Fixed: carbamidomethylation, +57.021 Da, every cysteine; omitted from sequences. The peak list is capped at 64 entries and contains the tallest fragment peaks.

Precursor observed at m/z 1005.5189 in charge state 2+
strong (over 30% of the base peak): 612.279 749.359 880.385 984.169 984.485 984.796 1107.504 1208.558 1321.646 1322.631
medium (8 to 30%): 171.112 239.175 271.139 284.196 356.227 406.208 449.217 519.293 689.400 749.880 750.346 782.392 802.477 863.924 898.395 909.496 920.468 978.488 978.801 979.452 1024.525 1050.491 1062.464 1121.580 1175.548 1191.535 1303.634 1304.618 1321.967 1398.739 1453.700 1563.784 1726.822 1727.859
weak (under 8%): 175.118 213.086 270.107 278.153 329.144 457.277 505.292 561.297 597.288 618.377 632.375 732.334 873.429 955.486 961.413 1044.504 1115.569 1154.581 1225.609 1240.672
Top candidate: VAIYK[+114.0429]LTGAVMHYGNMK, 99%
Molecular formula: C90H144N24O24S2
Protein: Myosin-4 (Myh4, Q5SX39)
Position in protein: 350-366
Taxon: Mus musculus
Order not fixed by the main ion series: V1-A2, M11-H12, G14-N15, M16-K17
Fragment ions: 171.112 b2, 278.153 y2, 284.196 b3, 356.227 internal-K[+114.0429]L, 406.208 internal-YK[+114.0429], 449.217 y4, 457.277 internal-K[+114.0429]LT, 519.293 internal-IYK[+114.0429], 612.279 y5, 632.375 internal-IYK[+114.0429]L, 689.400 b5, 782.392 y13++, 802.477 b6, 863.924 y14++, 880.385 y7, 920.468 y15++, 979.452 y8, 1050.491 y9, 1107.504 y10, 1191.535 y11-NH3, 1208.558 y11, 1303.634 y12-H2O, 1304.618 y12-NH3, 1321.646 y12, 1398.739 b12, 1563.784 y13, 1726.822 y14

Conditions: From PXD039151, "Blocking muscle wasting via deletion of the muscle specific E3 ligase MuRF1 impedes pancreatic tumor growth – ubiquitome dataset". The sample was sourced from Mus musculus. Sample details: material: tibialis anterior muscle (pooled); extract: diGly (K-ε-GG) ubiquitin remnant peptide enrichment. Proteins were subjected to digestion with trypsin. The measurements used Orbitrap Fusion Lumos as the mass spectrometer and HCD for fragmentation.